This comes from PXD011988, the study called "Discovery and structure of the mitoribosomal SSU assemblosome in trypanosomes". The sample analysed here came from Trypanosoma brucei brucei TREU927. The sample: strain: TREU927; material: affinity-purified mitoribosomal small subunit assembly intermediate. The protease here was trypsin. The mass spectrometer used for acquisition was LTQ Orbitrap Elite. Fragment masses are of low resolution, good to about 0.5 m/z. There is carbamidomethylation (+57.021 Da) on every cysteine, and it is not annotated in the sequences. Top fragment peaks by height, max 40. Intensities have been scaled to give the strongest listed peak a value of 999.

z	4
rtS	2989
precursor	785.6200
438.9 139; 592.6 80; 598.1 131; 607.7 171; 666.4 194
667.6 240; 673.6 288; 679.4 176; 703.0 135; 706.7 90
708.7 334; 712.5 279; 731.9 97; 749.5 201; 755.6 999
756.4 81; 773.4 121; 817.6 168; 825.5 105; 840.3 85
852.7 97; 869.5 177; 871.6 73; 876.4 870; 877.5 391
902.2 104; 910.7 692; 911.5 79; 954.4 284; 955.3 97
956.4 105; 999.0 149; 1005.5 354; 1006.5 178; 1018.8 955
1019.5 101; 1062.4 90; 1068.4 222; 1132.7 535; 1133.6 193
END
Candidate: THGLPTVDRNELENGWSEVEPISDGEMK
Match confidence: 0.90
PTMs: none
Theoretical neutral mass: 3138.4564 Da
Share of listed intensity explained: 64%
Cleavages seen: 9 of 27
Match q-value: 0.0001
Source protein: Uncharacterized protein (Tb08.5H5.480, Q57UJ2)
Position in protein: 909-936
Observed mass: 3138.451 Da
Fragment ions:
ion	m/z
y6	666.4
y8	876.4
y8²⁺	438.9
y9	1005.5
b12²⁺	667.6
b13²⁺	731.9
b15²⁺	817.6
b16²⁺	910.7
b17²⁺	954.4
b18²⁺	1018.8
b19²⁺	1068.4
b20²⁺	1132.7
b20³⁺	755.6
y8 13C	877.5
y9 13C	1006.5